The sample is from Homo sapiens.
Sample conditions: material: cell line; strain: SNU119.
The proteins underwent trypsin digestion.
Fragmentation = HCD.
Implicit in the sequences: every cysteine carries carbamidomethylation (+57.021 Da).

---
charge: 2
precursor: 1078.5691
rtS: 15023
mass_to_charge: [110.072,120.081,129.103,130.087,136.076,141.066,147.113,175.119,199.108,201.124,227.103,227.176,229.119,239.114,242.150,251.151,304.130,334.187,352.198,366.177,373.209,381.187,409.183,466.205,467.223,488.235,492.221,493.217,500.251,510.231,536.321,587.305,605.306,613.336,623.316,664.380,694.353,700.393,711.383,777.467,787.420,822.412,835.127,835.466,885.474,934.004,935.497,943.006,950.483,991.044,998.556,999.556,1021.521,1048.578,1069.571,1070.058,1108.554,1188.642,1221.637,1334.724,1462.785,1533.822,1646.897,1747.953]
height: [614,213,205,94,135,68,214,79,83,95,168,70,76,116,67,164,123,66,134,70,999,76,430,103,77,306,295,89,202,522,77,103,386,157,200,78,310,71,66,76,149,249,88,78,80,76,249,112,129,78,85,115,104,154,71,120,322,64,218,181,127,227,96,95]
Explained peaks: 147.113 is y(1) +K, 373.209 is y(3) +PE, 488.235 is y(4) +D, 587.305 is y(5) +V, 700.393 is y(6) +L, 787.420 is y(7) +S, 950.483 is y(8) +Y, 1021.521 is y(9) +A, 1108.554 is y(10) +S, 1221.637 is y(11) +I, 1334.724 is y(12) +L, 1462.785 is y(13) +Q, 1533.822 is y(14) +A, 1646.897 is y(15) +L, 1747.953 is y(16) +T, 943.006 is y(17)^2 +H, 999.556 is y(18)^2 +I, 409.183 is b(3) +[Carbamyl]-DIH, 510.231 is b(4) +T, 623.316 is b(5) +L, 694.353 is b(6) +A, 822.412 is b(7) +Q, 935.497 is b(8) +L, 1048.578 is b(9) +I, 129.103 is y(1)-18, 130.087 is y(1)-17, 934.004 is y(17)-18^2, 991.044 is y(18)-17^2, 492.221 is b(4)-18, 605.306 is b(5)-18, 1188.642 is b(11)-18, 381.187 is a(3), 1069.571 is prec-18^2, 1070.058 is prec-17^2, 199.108 is int. PE-28, 201.124 is int. IS, 227.103 is int. PE, 227.176 is int. LI, 239.114 is int. HT, 242.150 is int. QL, 251.151 is int. IH, 334.187 is int. IHT-18, 352.198 is int. IHT, 110.072 is imm. H, 136.076 is imm. Y
Call: [Carbamyl]-DIHTLAQLISAYSLVDPEK, 99%
Modified residues: carbamylation on the N-terminus
Precursor mass error: +3.5 ppm
Protein match: Signal recognition particle subunit SRP72 (SRP72, O76094)
Protein's organism: Homo sapiens
Precursor neutral mass: 2155.124 Da